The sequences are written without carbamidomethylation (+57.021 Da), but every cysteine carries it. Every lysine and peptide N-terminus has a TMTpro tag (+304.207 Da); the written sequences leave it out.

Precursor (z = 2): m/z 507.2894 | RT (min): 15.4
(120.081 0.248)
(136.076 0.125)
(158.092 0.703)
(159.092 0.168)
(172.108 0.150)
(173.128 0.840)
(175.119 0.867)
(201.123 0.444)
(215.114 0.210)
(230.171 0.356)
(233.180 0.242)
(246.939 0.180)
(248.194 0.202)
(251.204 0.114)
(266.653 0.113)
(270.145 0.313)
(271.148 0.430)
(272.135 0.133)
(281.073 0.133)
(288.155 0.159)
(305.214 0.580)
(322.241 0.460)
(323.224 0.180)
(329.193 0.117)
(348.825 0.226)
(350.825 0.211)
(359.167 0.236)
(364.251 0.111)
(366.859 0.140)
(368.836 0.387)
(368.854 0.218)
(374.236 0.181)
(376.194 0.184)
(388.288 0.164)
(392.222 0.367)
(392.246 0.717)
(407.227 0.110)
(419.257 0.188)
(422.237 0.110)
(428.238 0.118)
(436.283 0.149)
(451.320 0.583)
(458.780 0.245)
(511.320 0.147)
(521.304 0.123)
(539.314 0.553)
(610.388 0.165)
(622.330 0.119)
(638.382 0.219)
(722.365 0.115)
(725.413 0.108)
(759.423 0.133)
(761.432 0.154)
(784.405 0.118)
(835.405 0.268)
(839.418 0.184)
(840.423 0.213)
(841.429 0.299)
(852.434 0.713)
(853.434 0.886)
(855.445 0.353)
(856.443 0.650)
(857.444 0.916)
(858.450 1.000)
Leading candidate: SFVSGGR, 95%
PTMs: only the fixed ones
Error: +1.6 ppm
Share of listed intensity explained: 28%
Bonds covered: 5 of 6
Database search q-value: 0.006
Source protein: Plexin-B2 (Plxnb2, A6K7K6)
Organism: Rattus norvegicus
Measured neutral mass: 1012.564 Da
Stretches of unproven order: none
Assigned peaks: 120.081: F immonium; 158.092: y1-NH3; 175.119: y1; 215.114: y2-NH3; 272.135: y3-NH3; 305.214: tag ion; 359.167: y4-NH3; 364.251: a1; 376.194: y4; 392.246: b1; 511.320: a2; 521.304: b2-H2O; 539.314: b2; 610.388: a3; 622.330: y6; 638.382: b3; 725.413: b4

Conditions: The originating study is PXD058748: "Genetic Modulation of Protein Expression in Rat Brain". Organism of origin: Rattus norvegicus. Experimental condition: material: whole brain. Protease: trypsin. Note that the data were acquired on Orbitrap Fusion with HCD fragmentation.